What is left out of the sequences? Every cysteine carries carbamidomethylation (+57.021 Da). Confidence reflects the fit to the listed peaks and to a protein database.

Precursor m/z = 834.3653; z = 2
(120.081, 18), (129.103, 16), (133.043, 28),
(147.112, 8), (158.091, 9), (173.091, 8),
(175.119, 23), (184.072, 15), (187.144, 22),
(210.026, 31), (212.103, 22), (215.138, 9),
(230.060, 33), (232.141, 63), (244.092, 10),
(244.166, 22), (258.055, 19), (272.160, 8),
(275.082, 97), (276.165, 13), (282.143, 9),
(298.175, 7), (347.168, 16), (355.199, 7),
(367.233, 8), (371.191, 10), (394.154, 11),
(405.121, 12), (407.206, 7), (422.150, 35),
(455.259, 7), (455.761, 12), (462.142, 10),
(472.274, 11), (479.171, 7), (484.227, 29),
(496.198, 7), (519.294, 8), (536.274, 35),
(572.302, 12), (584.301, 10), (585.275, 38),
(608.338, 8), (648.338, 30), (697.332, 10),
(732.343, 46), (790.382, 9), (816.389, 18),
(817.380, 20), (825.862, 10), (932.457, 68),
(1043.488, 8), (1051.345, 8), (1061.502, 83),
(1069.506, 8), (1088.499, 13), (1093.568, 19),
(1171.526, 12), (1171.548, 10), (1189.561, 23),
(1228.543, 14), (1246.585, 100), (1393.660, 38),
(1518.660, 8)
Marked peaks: [(175.119, "y1 +R"), (232.141, "y2 +G"), (347.168, "y3 +D"), (484.227, "y4 +H"), (585.275, "y5 +T"), (732.343, "y6 +F"), (932.457, "y8 +VT"), (1061.502, "y9 +E"), (1189.561, "y10 +Q"), (1246.585, "y11 +G"), (1393.660, "y12 +F"), (697.332, "y12++"), (275.082, "b2 +CN"), (422.150, "b3 +F"), (479.171, "b4 +G"), (158.091, "y1-NH3"), (1043.488, "y9-H2O"), (1171.548, "y10-H2O"), (258.055, "b2-NH3"), (405.121, "b3-NH3"), (462.142, "b4-NH3"), (133.043, "a1"), (394.154, "a3"), (120.081, "imm(F)")]
Possible identities: {"CNFGQEVTFTHDGR": "firm"}
Modified residues: only the fixed ones
Theoretical neutral mass: 1666.7158 Da
Error: +0.1 ppm
Matched intensity: 59%
Bonds covered: 11 of 13
Taxon: Streptomyces rimosus
Observed mass: 1666.716 Da

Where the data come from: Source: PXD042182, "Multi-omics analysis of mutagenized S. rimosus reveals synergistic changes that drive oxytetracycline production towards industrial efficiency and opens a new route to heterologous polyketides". Species of origin: Streptomyces rimosus subsp. rimosus. The sample: material: cells. The protease used was trypsin. Measured on Q Exactive HF. Multiply charged fragments may be listed at their singly charged m/z, since the data were charge-deconvoluted.